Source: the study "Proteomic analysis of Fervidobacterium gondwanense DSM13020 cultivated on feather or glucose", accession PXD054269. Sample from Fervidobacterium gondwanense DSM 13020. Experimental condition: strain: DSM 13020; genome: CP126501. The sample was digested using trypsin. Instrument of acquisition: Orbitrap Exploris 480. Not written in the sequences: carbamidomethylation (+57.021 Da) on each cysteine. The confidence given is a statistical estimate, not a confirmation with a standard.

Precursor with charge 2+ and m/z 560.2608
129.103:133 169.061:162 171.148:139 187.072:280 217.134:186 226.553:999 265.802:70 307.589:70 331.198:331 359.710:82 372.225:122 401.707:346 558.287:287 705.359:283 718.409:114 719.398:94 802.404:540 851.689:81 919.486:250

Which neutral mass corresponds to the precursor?
The neutral mass is 1118.507 Da, from (m/z − 1.00728) × 2.

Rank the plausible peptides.
EGMPFGEGPAK
Estimated probability: 99%

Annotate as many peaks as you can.
802.404 -> y8; 401.707 -> y8(2+); 558.287 -> y6; 705.359 -> y7; 187.072 -> b2; 169.061 -> b2-H2O; 129.103 -> y1-H2O; 372.225 -> y4

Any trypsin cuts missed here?
Count: 0.